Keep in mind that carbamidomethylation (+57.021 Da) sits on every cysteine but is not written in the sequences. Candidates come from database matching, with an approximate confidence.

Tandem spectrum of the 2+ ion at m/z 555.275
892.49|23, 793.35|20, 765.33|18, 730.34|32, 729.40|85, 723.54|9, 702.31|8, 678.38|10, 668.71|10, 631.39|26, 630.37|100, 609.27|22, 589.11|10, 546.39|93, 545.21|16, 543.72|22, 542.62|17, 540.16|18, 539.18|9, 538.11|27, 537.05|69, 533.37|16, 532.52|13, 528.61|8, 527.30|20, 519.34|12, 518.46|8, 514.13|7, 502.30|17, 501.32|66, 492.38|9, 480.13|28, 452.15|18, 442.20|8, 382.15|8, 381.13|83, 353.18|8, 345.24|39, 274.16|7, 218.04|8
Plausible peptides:
  CGYVEGVAVR (prob. 0.99)
Molecular formula: C47H76N14O15S
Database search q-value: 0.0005
From protein: Aminoglycoside 2'-N-acetyltransferase (aac, P9WQG9)
Precursor neutral mass: 1108.535 Da
Assignments: 218.04 is b2; 274.16 is y2; 345.24 is y3; 353.18 is a3; 381.13 is b3; 382.15 is b3 M+1; 452.15 is a4; 480.13 is b4; 501.32 is y5; 502.30 is y5 M+1; 546.39 is precursor-H2O^2+; 609.27 is b5; 630.37 is y6; 631.39 is y6 M+1; 729.40 is y7; 730.34 is y7 M+1; 765.33 is b7; 892.49 is y8

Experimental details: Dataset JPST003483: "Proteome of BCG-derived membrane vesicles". Sample organism: Mycobacterium tuberculosis variant bovis BCG. Conditions of this sample: strain: BCG; material: membrane vesicles; extract: SDS-PAGE in-gel tryptic digest. Cleaved with trypsin. Instrument for these spectra: LTQ Orbitrap Velos Pro. Expect fragment mass errors of up to 0.5 m/z.